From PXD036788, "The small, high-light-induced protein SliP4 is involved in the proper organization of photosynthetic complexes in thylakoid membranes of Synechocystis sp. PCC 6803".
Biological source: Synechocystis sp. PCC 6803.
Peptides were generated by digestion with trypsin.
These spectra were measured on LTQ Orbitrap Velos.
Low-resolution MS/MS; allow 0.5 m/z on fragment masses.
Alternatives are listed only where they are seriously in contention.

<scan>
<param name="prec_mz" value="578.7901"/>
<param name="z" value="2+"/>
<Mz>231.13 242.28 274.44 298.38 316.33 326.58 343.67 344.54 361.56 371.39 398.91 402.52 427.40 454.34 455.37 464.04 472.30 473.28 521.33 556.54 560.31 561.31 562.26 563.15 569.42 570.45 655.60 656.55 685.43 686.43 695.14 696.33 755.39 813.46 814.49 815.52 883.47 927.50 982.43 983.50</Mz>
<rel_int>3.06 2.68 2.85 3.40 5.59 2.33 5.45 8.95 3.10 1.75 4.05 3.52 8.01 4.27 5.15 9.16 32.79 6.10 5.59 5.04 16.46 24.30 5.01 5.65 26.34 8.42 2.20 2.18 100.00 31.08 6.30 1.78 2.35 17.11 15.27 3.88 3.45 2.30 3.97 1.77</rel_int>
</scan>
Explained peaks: y2 +VR at 274.44, y3 +Q at 402.52, y5 +PW at 685.43, y6 +Q at 813.46, y7++ +I at 464.04, y8++ +D at 521.33, b2 +N[Deamidated]D at 231.13, b4 +IQ at 472.30, b5 +P at 569.42, b6 +W at 755.39, b7 +Q at 883.47, b8 +V at 982.43, b4-H2O at 454.34, a3 at 316.33, b4 iso1 at 473.28, b5 iso1 at 570.45, y5 iso1 at 686.43, b8 iso1 at 983.50
Sequences that fit:
1. N[Deamidated]DIQPWQVR (0.95)
Modified residues: deamidation on N1
Precursor mass error: -1.4 ppm
Matched intensity: 66%
Cleavages seen: 8 of 8
From protein: Photosystem II CP43 reaction center protein (psbC, P09193)
Location: 369-377
Organism: Synechocystis sp.
Observed mass: 1155.566 Da